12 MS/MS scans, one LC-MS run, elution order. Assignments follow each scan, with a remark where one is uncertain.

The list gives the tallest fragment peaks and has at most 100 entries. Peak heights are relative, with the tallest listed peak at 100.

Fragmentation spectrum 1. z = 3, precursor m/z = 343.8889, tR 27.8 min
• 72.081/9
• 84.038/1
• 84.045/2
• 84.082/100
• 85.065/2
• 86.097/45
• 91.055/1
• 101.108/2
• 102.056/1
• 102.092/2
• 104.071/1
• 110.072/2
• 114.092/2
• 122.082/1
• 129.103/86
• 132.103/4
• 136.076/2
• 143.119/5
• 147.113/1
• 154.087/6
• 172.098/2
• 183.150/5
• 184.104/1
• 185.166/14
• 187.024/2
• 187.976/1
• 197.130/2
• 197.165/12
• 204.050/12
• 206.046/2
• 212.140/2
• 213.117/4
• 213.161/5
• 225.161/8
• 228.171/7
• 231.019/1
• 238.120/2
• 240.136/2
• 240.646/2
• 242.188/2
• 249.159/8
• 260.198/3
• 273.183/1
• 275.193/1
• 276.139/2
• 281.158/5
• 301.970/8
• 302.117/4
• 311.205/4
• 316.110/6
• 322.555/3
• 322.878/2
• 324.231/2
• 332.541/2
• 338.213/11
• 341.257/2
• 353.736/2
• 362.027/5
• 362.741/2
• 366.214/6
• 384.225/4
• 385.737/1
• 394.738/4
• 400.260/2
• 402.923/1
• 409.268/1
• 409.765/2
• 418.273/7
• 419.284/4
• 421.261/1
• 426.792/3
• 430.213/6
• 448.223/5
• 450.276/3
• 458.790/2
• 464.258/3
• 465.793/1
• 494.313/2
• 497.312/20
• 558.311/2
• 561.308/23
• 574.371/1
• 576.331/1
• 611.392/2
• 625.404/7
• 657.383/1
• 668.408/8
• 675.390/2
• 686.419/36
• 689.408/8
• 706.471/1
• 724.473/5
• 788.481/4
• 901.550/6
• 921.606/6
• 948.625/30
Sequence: KIVKPGM[+15.9949]KL
Probability: 99%
Calculated monoisotopic mass: 1028.6416 Da; Precursor mass error: +3.1 ppm; Matched intensity: 46%
Fragment annotation: 72.081: imm V; 84.082: imm K-NH3; 86.097: imm L/I; 101.108: a1; 114.092: y1-H2O; 132.103: y1; 225.161: b2-NH3; 242.188: b2; 249.159: y5-CH4SO 2+; 260.198: y2; 275.193: b5-NH3 2+; 281.158: y5 2+; 302.117: internal PGM[+15.9949]; 322.555: parent-CH4SO 3+; 324.231: b3-NH3; 338.213: parent-NH3 3+; 341.257: b3; 362.741: y7-CH4SO 2+; 385.737: b7 2+; 394.738: y7 2+; 400.260: y4-CH4SO; 430.213: internal KPGM[+15.9949]; 464.258: y4; 497.312: y5-CH4SO; 561.308: y5; 625.404: y6-CH4SO; 689.408: y6; 724.473: y7-CH4SO; 788.481: y7; 901.550: y8

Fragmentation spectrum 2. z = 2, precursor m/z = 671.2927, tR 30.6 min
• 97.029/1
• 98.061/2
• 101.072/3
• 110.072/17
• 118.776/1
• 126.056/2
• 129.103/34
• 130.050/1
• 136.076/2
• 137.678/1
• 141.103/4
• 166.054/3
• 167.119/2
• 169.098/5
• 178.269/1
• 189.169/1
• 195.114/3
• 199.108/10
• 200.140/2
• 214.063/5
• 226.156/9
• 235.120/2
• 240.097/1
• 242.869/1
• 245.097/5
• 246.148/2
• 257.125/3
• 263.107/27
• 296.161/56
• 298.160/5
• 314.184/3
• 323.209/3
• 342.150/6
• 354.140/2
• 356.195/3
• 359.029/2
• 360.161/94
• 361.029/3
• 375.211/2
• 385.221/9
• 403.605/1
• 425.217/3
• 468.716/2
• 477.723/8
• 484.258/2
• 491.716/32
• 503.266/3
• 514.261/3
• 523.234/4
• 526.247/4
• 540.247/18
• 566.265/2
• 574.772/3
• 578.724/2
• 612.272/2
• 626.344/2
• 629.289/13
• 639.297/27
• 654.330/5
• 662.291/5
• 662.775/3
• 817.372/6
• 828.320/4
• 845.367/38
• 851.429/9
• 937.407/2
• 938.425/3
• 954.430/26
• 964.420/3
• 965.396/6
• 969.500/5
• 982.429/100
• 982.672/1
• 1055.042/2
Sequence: RLDEDSEHPPM[+15.9949]
Probability: 99%
Calculated monoisotopic mass: 1340.5667 Da; Precursor mass error: +3.1 ppm; Matched intensity: 76%
Fragment annotation: 110.072: imm H; 166.054: y1; 167.119: internal PP-CO; 195.114: internal PP; 199.108: y2-CH4SO; 235.120: internal HP; 245.097: y2-H2O; 263.107: y2; 296.161: y3-CH4SO; 342.150: y3-H2O; 354.140: internal SEH; 360.161: y3; 385.221: b3; 491.716: b8 2+; 514.261: b4; 540.247: b9 2+; 612.272: b5-NH3; 629.289: b5; 639.297: parent-CH4SO 2+; 662.291: parent-H2O 2+; 662.775: parent-NH3 2+; 817.372: a7; 828.320: y7; 845.367: b7; 954.430: a8; 964.420: b8-H2O; 965.396: b8-NH3; 982.429: b8

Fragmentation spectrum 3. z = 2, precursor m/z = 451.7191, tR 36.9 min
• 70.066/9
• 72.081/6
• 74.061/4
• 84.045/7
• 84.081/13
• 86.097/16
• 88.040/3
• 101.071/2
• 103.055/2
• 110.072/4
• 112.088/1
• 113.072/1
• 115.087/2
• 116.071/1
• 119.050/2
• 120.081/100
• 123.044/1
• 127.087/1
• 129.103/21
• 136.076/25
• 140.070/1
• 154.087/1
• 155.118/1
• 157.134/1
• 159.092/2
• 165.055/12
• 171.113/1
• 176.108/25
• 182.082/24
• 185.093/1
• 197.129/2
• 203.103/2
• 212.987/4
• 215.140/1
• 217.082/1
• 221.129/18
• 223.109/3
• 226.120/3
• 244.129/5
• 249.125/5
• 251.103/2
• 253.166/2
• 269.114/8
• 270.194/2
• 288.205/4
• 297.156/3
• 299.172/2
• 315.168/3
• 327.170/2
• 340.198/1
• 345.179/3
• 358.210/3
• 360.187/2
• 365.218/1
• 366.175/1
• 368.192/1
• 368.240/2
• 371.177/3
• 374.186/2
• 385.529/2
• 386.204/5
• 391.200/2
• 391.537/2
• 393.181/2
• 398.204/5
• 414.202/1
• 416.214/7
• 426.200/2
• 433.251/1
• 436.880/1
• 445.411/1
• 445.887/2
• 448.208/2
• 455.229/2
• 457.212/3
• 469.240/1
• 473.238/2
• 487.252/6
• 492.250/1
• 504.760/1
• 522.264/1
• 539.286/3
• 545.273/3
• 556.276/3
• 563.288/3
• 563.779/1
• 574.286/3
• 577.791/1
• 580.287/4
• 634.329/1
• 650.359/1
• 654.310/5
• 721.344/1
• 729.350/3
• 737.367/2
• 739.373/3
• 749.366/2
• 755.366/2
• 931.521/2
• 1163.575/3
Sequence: FTDKAASY
Probability: 98%
Calculated monoisotopic mass: 901.4181 Da; Precursor mass error: +6.1 ppm; Matched intensity: 52%
Fragment annotation: 74.061: imm T; 84.081: imm K-NH3; 88.040: imm D; 120.081: imm F; 136.076: imm Y; 182.082: y1; 217.082: internal TD; 221.129: a2; 244.129: internal DK; 249.125: b2; 251.103: y2-H2O; 269.114: y2; 315.168: internal DKA; 327.170: internal TDK-H2O; 345.179: internal TDK; 358.210: internal KAAS; 386.204: internal DKAA; 393.181: y4-H2O; 416.214: internal TDKA; 492.250: b4; 522.264: y5-NH3; 539.286: y5; 545.273: b5-H2O; 563.288: b5; 634.329: b6; 654.310: y6; 721.344: b7; 755.366: y7

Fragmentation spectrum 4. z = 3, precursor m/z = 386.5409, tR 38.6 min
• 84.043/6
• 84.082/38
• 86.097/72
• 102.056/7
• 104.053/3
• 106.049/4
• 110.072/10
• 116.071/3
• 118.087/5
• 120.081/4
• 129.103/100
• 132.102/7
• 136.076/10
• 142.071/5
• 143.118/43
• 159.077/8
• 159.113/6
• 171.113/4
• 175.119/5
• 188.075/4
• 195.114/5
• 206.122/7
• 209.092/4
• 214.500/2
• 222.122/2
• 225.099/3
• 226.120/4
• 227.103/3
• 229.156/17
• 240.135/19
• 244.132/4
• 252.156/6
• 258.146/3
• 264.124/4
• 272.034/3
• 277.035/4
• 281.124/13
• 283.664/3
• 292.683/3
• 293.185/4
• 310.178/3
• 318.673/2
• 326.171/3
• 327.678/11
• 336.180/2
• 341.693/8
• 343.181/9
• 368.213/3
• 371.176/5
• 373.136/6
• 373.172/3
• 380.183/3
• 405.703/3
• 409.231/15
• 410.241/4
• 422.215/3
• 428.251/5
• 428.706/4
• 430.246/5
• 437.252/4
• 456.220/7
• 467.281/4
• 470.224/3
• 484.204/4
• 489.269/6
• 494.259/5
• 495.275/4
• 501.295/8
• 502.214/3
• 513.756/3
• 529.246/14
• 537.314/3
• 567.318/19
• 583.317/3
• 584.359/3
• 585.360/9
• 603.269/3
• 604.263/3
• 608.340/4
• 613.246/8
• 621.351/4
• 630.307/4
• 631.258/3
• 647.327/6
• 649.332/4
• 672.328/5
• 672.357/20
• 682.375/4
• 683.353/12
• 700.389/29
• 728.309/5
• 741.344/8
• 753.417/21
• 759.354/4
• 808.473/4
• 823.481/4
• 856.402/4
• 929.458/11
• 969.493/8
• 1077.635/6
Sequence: GLKEEDKEPL
Probability: 80%
Competing matches: none of these - 20%
Fragment annotation: 84.043: imm E-H2O; 84.082: imm K-NH3; 86.097: imm L/I; 102.056: imm E; 132.102: y1; 143.118: a2; 171.113: b2; 229.156: y2; 373.172: internal EDK; 410.241: b4-H2O; 428.251: b4; 470.224: internal DKEP; 494.259: y8 2+; 502.214: internal KEED; 513.756: b9 2+; 583.317: y5-H2O; 672.328: b6; 929.458: b8; 969.493: y8-H2O

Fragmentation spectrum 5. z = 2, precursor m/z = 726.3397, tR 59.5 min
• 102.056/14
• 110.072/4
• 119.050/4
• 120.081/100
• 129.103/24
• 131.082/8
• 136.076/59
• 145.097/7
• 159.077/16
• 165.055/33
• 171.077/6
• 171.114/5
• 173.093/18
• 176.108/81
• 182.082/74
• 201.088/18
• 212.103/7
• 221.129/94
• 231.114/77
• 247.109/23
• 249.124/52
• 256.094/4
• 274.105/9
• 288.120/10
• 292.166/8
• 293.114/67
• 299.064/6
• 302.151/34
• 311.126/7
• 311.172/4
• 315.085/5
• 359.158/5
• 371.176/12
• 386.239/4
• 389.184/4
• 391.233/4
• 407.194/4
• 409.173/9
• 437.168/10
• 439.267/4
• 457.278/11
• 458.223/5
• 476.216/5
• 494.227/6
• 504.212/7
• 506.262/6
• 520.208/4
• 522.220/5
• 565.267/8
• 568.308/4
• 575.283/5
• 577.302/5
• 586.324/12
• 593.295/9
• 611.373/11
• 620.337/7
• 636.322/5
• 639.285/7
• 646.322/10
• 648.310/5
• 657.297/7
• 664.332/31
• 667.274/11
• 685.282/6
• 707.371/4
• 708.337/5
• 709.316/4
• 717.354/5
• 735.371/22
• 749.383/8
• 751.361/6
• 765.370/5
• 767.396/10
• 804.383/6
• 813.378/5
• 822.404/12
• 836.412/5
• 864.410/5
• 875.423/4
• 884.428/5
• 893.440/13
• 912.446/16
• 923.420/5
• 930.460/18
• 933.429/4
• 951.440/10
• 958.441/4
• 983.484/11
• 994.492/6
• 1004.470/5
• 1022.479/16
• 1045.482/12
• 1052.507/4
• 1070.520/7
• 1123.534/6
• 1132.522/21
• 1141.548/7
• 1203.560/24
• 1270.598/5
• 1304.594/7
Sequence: FTASDYKVASAEY
Probability: 99%
Calculated monoisotopic mass: 1450.6616 Da; Precursor mass error: +2.2 ppm; Matched intensity: 64%
Fragment annotation: 102.056: imm E; 120.081: imm F; 131.082: internal AS-CO; 136.076: imm Y; 145.097: internal TA-CO; 159.077: internal AS; 171.114: internal VA; 173.093: internal TA; 182.082: y1; 201.088: internal AE; 221.129: a2; 231.114: b2-H2O; 249.124: b2; 256.094: internal ASD-H2O; 274.105: internal ASD; 288.120: internal SAE; 292.166: a3; 293.114: y2-H2O; 302.151: b3-H2O; 311.126: y2; 359.158: internal ASAE; 386.239: internal KVAS; 389.184: b4-H2O; 391.233: internal YKV; 407.194: b4; 437.168: internal ASDY; 494.227: a5; 504.212: b5-H2O; 506.262: internal DYKV; 522.220: b5; 667.274: b6-H2O; 685.282: b6; 749.383: y7-H2O; 767.396: y7; 813.378: b7; 912.446: b8; 930.460: y8; 983.484: b9; 1045.482: y9; 1052.507: b10-H2O; 1070.520: b10; 1123.534: b11-H2O; 1132.522: y10; 1141.548: b11; 1203.560: y11; 1270.598: b12; 1304.594: y12

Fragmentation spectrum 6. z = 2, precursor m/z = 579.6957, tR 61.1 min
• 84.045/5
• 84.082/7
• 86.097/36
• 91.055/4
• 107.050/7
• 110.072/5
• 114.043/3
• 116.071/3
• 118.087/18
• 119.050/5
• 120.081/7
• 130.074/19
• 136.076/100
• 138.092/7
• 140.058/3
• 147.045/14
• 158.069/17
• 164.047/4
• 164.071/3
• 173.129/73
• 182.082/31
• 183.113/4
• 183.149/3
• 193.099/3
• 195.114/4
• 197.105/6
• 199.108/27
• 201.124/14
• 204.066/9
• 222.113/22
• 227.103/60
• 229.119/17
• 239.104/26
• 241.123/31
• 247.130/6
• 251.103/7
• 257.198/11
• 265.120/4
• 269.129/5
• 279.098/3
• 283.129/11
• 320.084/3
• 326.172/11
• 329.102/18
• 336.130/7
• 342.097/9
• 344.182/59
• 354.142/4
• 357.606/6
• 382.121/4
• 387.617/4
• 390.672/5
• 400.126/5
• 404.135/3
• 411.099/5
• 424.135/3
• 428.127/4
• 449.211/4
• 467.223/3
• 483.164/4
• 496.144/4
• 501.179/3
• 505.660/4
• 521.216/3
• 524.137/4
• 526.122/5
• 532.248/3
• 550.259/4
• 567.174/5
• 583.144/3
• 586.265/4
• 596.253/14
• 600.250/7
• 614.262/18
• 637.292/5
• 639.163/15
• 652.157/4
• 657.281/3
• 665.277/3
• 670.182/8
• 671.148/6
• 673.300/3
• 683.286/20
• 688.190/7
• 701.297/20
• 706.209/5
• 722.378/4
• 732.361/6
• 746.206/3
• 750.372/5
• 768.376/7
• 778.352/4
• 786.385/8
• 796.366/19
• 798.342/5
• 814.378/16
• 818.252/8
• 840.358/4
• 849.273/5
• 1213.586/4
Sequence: unknown

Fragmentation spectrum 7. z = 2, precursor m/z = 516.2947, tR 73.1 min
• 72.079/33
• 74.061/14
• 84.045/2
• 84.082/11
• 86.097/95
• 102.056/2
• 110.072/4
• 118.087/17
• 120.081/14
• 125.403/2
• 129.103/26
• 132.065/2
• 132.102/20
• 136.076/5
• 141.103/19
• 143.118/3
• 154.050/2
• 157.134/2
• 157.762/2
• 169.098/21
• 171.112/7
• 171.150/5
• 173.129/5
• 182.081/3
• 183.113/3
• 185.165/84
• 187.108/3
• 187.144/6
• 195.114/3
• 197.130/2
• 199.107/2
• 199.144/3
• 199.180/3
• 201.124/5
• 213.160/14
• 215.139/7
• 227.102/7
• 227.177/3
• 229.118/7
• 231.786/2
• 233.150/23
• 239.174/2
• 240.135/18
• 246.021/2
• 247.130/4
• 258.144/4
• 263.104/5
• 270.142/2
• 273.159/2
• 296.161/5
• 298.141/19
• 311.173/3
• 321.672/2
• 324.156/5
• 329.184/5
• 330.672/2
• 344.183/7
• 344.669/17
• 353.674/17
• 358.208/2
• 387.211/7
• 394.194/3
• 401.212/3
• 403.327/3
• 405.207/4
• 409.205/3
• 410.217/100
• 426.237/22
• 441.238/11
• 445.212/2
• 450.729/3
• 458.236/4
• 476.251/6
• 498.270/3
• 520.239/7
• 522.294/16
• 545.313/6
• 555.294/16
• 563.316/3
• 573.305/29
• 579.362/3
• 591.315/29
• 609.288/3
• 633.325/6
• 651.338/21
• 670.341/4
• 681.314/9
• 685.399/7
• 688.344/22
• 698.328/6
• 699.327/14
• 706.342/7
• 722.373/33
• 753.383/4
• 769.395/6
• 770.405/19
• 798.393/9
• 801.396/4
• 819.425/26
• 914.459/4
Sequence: VIPAEKFDL
Probability: 99%
Calculated monoisotopic mass: 1030.5699 Da; Precursor mass error: +4.8 ppm; Matched intensity: 59%
Fragment annotation: 72.079: imm V; 84.045: imm E-H2O; 84.082: imm K-NH3; 86.097: imm L/I; 102.056: imm E; 120.081: imm F; 132.102: y1; 141.103: internal PA-CO; 169.098: internal PA; 185.165: a2; 213.160: b2; 229.118: y2-H2O; 240.135: internal EK-H2O; 247.130: y2; 258.144: internal EK; 263.104: internal FD; 298.141: internal PAE; 311.173: internal AEK-H2O; 329.184: internal AEK; 401.212: y7-H2O 2+; 410.217: y7 2+; 426.237: internal PAEK; 476.251: internal AEKF; 520.239: internal EKFD; 522.294: y4; 573.305: internal PAEKF; 633.325: y5-H2O; 651.338: y5; 722.373: y6; 819.425: y7

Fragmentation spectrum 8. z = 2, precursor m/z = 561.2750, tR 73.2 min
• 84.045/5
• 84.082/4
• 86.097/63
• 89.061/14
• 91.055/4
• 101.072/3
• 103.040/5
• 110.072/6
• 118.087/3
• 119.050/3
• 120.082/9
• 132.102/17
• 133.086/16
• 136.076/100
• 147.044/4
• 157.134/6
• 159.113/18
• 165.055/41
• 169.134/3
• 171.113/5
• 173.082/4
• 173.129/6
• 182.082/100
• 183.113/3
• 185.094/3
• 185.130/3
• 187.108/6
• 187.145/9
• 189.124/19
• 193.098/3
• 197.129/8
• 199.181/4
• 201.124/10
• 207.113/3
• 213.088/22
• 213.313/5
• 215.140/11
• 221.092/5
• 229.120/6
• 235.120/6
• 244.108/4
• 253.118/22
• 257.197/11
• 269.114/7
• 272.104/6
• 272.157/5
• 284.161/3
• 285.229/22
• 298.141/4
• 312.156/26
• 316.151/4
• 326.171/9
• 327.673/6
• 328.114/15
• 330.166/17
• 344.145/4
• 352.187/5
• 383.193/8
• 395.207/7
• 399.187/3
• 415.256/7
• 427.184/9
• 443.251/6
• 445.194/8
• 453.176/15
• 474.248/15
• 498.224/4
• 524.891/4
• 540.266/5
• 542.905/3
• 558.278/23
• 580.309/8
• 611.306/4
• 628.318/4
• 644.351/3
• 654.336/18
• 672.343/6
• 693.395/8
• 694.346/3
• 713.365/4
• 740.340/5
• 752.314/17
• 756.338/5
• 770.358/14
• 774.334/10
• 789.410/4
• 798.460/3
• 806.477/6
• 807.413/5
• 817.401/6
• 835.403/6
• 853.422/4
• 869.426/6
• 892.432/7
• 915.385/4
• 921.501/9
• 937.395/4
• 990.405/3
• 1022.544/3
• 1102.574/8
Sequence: LTDIDPDVAY
Probability: 98%
Calculated monoisotopic mass: 1120.5288 Da; Precursor mass error: +5.9 ppm; Matched intensity: 46%
Fragment annotation: 86.097: imm L/I; 136.076: imm Y; 182.082: y1; 187.145: a2; 197.129: b2-H2O; 215.140: b2; 253.118: y2; 312.156: b3-H2O; 326.171: internal IDP; 328.114: internal DPD; 330.166: b3; 344.145: internal DID; 352.187: y3; 383.193: internal PDVA; 415.256: a4; 427.184: internal DPDV; 443.251: b4; 445.194: internal TDID; 540.266: b5-H2O; 558.278: b5; 770.358: b7; 869.426: b8

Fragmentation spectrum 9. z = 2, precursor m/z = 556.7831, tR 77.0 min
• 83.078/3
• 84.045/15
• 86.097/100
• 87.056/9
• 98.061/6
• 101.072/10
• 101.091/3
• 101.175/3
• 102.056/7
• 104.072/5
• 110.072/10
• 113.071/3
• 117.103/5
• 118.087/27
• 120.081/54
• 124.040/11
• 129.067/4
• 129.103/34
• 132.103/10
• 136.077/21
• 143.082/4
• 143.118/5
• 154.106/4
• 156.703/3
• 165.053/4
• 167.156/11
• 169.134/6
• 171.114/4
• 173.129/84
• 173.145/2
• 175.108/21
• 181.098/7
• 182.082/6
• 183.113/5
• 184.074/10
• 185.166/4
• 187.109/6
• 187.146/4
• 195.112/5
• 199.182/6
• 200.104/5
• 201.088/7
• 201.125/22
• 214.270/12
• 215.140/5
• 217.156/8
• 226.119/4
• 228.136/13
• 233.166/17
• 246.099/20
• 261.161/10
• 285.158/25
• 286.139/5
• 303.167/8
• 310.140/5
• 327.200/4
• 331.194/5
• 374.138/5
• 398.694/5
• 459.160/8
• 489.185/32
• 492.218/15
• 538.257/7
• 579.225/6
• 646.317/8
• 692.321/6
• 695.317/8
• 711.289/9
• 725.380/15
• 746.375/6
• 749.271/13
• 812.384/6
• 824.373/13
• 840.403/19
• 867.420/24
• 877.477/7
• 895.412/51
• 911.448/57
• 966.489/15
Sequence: unassigned

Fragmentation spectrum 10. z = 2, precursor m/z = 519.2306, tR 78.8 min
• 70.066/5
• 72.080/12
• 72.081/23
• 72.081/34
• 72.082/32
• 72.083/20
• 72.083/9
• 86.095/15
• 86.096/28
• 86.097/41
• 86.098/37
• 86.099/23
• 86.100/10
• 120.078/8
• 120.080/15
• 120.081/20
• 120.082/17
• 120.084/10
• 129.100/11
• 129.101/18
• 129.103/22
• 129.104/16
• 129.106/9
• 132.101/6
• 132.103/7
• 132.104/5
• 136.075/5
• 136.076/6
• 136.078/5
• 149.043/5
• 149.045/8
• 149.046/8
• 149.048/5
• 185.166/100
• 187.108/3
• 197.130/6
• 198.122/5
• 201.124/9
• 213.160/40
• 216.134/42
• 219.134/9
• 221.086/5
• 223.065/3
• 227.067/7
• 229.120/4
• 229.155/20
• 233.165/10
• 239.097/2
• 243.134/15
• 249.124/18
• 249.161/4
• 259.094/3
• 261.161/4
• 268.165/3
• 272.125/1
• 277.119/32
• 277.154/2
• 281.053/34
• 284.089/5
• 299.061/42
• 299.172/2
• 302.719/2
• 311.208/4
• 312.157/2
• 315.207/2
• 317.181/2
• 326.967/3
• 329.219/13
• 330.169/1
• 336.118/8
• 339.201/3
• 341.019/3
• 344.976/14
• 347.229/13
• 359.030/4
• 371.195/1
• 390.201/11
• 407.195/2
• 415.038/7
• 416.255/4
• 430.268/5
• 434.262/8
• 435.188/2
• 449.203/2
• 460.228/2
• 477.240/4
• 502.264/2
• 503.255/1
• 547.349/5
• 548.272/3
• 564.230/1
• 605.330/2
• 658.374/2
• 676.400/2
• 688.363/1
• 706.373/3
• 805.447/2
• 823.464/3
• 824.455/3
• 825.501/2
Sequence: not identified

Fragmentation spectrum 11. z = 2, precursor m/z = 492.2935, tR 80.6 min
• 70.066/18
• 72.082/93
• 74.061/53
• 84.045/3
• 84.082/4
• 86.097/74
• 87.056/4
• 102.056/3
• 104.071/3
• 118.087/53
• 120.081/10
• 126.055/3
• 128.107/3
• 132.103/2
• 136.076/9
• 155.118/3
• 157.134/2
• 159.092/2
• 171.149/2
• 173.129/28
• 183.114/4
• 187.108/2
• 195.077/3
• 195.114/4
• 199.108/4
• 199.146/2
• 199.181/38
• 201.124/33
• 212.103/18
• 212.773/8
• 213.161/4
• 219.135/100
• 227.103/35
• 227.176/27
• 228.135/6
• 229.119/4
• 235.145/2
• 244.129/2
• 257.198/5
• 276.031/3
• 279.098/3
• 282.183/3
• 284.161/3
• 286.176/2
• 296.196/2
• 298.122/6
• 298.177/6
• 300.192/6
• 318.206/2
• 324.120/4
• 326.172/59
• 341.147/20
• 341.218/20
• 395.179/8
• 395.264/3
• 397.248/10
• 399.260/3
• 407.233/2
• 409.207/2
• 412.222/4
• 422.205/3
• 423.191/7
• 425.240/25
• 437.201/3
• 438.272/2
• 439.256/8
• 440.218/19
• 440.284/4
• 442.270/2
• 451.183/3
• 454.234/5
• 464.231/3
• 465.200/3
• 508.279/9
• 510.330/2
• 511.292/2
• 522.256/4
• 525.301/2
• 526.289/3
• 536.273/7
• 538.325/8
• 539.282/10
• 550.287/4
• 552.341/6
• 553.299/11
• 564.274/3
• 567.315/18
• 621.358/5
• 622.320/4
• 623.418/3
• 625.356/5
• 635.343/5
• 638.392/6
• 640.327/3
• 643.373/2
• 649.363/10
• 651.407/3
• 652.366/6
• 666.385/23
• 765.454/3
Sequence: ILNPEVVTV
Probability: 98%
Calculated monoisotopic mass: 982.5699 Da; Precursor mass error: +2.6 ppm; Matched intensity: 73%
Fragment annotation: 70.066: imm P; 72.082: imm V; 74.061: imm T; 84.045: imm E-H2O; 86.097: imm L/I; 87.056: imm N; 102.056: imm E; 118.087: y1; 171.149: internal VV-CO; 199.108: internal PE-CO; 199.146: internal VV; 199.181: a2; 201.124: y2-H2O; 212.103: internal NP; 219.135: y2; 227.103: internal PE; 227.176: b2; 228.135: internal LN; 229.119: internal EV; 300.192: y3-H2O; 318.206: y3; 326.172: internal PEV; 341.147: internal NPE; 341.218: b3; 399.260: y4-H2O; 425.240: internal PEVV; 438.272: b4; 440.218: internal NPEV; 454.234: internal LNPE; 526.289: internal PEVVT; 550.287: b5-NH3; 567.315: b5; 625.356: y6-H2O; 638.392: a6; 643.373: y6; 649.363: b6-NH3; 666.385: b6; 765.454: b7

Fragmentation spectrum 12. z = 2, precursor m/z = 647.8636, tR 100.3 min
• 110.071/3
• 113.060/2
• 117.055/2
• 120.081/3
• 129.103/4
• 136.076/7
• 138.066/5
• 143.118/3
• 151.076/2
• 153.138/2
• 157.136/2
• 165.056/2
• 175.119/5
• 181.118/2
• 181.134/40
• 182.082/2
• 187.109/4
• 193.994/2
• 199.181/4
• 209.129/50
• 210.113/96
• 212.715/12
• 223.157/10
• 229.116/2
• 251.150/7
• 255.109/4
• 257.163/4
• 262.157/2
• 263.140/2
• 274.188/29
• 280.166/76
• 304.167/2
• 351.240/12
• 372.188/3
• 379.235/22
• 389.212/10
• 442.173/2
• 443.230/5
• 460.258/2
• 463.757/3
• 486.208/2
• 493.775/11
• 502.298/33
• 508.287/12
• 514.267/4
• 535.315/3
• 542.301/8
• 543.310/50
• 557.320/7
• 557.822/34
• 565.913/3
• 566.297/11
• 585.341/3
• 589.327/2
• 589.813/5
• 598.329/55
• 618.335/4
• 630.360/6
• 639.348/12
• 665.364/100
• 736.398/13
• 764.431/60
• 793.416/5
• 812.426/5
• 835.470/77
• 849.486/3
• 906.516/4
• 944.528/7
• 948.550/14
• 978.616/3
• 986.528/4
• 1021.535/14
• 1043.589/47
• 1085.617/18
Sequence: VPGPKGEAGLDGAK-[-0.9840]
Probability: 75%
Competing matches: none of these - 25%
Fragment annotation: 129.103: y1-NH3; 257.163: y3-NH3; 274.188: y3; 372.188: y4-NH3; 389.212: y4; 463.757: y10-H2O 2+; 502.298: y5; 542.301: y6-NH3; 566.297: b13-H2O 2+; 589.327: y13-H2O 2+; 589.813: y13-NH3 2+; 598.329: y13 2+; 630.360: y7; 639.348: parent-NH3 2+; 665.364: b7; 736.398: b8; 793.416: b9; 906.516: b10; 944.528: y10; 1021.535: b11

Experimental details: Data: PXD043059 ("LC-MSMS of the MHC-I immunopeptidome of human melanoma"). Species: Homo sapiens. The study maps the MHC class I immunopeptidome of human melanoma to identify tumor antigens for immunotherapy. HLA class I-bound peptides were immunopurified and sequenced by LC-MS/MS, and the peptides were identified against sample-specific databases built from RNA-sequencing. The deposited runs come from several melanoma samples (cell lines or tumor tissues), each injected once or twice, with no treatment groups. Sample details: extract: MHC class I immunoprecipitated peptides. The peptides went into the measurement without being digested by a protease. Note that the instrument was orbitrap.